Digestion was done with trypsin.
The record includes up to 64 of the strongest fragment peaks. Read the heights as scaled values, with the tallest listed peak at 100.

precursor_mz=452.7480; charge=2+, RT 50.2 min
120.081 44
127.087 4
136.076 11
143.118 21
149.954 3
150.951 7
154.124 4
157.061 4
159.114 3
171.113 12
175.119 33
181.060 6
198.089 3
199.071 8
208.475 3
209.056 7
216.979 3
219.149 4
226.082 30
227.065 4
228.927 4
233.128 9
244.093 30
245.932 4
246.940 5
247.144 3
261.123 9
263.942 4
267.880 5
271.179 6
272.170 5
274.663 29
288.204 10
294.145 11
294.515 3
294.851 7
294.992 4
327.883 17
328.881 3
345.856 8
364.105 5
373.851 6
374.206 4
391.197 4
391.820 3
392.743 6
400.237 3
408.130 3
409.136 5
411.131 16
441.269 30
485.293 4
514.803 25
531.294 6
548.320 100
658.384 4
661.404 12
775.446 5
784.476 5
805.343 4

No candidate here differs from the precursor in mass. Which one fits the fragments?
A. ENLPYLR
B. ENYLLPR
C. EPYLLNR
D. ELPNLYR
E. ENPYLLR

Answer: A (ENLPYLR). Series b and y, matched ions: 7 for A, 5 for B, 2 for C, 2 for D and 5 for E.

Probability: 0.98
Peak assignments: 175.119 = y1 +R, 288.204 = y2 +L, 548.320 = y4 +PY, 274.663 = y4^2, 661.404 = y5 +L, 775.446 = y6 +N, 244.093 = b2 +EN, 271.179 = y2-17, 531.294 = y4-17, 226.082 = b2-18, 227.065 = b2-17, 233.128 = int(PY-28), 261.123 = int(PY), 374.206 = int(LPY), 136.076 = Imm-Y